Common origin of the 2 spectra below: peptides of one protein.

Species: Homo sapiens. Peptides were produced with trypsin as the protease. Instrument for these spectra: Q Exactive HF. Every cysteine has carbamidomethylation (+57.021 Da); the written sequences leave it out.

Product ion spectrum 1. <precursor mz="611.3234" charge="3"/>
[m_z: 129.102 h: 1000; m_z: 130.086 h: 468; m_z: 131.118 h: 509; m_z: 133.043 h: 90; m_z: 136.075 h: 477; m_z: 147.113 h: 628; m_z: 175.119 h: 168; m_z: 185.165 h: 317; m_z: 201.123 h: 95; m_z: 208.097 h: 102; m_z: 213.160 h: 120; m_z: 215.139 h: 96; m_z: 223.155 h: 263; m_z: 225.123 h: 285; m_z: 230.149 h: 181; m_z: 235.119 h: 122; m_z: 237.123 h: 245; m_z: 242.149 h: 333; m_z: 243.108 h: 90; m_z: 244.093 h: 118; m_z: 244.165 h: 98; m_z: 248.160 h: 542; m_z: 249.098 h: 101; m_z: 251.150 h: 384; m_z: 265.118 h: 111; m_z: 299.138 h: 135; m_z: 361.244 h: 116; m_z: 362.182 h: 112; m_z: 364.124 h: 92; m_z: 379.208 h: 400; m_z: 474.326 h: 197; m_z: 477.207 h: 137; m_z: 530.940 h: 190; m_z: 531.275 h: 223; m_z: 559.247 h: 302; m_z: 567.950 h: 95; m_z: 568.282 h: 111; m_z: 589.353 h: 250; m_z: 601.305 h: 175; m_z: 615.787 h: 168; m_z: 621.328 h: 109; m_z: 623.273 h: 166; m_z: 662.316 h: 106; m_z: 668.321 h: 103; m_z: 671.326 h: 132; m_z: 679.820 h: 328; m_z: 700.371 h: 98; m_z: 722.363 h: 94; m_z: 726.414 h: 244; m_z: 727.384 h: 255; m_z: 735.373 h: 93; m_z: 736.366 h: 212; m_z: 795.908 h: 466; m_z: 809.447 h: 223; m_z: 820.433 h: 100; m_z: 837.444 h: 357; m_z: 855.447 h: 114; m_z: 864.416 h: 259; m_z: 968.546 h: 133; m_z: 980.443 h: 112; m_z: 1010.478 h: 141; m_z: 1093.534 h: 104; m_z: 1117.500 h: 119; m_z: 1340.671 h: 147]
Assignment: LQHLENELT(+27.99)HDIITK
Estimated confidence: 90%
Other candidates: nothing close
Peak labels: y1-18 = 129.102 | y1 = 147.113 | y2 = 248.160 | y1-17 = 130.086 | y13(2+) = 795.908 | b3 = 379.208 | int HL = 251.150 | y7-18 = 837.444 | b2 = 242.149 | b11(2+) = 679.820 | b2-17 = 225.123 | int HL-28 = 223.155 | b7 = 864.416 | y12(2+) = 727.384 | y5 = 589.353 | y6 = 726.414 | y13(3+) isotope = 531.275 | b12(2+) = 736.366 | y4 = 474.326 | y13(3+) = 530.940 | y2-18 = 230.149 | y11 = 1340.671 | y8 = 968.546 | int EN = 244.093 | y3 = 361.244 | y7 = 855.447 | b3-17 = 362.182 | b5 = 621.328 | y11-17(2+) = 662.316 | int IT = 215.139 | b6 = 735.373

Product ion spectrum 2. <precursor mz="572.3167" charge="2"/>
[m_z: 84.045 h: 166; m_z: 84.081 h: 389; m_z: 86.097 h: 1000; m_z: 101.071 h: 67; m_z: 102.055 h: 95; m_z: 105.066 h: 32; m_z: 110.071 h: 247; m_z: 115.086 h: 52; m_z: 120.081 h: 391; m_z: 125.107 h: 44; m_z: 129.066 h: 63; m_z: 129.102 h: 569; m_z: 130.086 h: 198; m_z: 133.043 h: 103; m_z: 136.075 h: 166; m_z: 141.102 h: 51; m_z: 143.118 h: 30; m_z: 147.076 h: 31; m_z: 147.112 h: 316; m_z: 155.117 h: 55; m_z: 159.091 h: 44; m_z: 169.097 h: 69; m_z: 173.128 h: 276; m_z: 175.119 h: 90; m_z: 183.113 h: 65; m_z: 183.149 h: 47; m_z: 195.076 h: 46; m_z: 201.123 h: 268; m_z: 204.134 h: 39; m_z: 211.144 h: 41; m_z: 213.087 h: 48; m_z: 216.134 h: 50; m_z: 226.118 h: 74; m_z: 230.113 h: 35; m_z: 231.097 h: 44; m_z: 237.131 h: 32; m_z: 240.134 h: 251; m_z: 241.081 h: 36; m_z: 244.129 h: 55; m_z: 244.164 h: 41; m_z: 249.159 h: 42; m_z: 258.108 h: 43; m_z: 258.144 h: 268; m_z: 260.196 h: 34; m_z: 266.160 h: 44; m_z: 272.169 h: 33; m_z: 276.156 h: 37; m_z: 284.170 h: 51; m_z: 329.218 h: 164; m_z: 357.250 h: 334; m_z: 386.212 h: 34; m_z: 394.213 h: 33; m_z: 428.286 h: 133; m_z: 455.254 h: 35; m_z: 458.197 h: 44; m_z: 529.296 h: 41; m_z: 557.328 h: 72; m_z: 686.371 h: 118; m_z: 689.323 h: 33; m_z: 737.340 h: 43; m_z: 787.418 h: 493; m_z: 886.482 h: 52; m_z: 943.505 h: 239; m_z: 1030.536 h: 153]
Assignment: LSGVTEEAPLK
Estimated confidence: 99%
Other candidates: nothing close
Peak labels: L/I immonium = 86.097 | y1-18 = 129.102 | y7 = 787.418 | K-17 immonium = 84.081 | y3 = 357.250 | y1 = 147.112 | a2 = 173.128 | b2 = 201.123 | b3 = 258.144 | b3-18 = 240.134 | y9 = 943.505 | y1-17 = 130.086 | E-18 immonium = 84.045 | y10 = 1030.536 | y4 = 428.286 | y6 = 686.371 | E immonium = 102.055 | int SGV-18 = 226.118 | y5 = 557.328 | int AP = 169.097 | b2-18 = 183.113 | int SGV = 244.129 | y8 = 886.482 | int AP-28 = 141.102 | int TE-18 = 213.087 | int PL-28 = 183.149 | int TE = 231.097 | int PL = 211.144 | y2 = 260.196 | y7(2+) = 394.213

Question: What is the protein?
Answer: Alpha-1-antitrypsin (SERPINA1, P01009).

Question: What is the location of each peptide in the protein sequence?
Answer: LQHLENELTHDIITK (284-298), LSGVTEEAPLK (342-352).

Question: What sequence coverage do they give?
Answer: 26 of 418 amino acid residues (6%).